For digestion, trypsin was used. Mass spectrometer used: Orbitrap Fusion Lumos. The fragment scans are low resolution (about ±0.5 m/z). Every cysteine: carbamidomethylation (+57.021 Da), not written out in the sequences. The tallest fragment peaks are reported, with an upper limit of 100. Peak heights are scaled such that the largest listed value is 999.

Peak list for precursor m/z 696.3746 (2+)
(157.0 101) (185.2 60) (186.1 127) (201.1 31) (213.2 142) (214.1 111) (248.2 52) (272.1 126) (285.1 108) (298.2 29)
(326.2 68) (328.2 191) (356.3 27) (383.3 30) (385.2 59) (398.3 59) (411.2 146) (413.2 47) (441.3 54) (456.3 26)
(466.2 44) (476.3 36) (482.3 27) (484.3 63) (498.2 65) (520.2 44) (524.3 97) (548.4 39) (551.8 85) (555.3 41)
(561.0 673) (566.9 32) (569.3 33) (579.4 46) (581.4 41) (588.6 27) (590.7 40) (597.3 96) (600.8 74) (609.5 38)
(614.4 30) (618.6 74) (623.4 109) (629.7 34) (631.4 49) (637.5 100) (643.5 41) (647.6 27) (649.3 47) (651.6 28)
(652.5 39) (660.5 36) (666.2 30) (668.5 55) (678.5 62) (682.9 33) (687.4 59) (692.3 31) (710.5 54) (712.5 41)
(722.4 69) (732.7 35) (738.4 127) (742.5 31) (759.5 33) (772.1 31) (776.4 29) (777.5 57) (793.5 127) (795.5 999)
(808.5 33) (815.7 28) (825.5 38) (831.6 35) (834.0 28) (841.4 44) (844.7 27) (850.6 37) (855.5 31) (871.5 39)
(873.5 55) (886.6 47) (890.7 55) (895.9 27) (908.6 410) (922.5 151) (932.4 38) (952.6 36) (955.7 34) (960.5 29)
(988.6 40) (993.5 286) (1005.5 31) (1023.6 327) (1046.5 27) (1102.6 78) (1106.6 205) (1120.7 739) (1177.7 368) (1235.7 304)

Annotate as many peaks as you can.
ion	m/z
y2	248.2
y3	411.2
y4	524.3
y5	637.5
y6	738.4
y7	795.5
y8	908.6
y9	1023.6
y10	1120.7
y10^2	561.0
y11	1235.7
b2	157.0
b3	272.1
b5	484.3
b6	597.3
y7-H2O	777.5
y8-H2O	890.7
y9-H2O	1005.5
y10-H2O	1102.6
y10-H2O^2	551.8
b5-H2O	466.2
b6-H2O	579.4
a5	456.3
a6	569.3

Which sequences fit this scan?
GVDPDIGTLLYTK (99%)

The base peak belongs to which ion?
The peak at m/z 795.5 is the ion y7, which here means the last 7 residues (GTLLYTK), charge 1+.

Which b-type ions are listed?
b2, b3, b5 and b6.

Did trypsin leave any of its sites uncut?
No, none.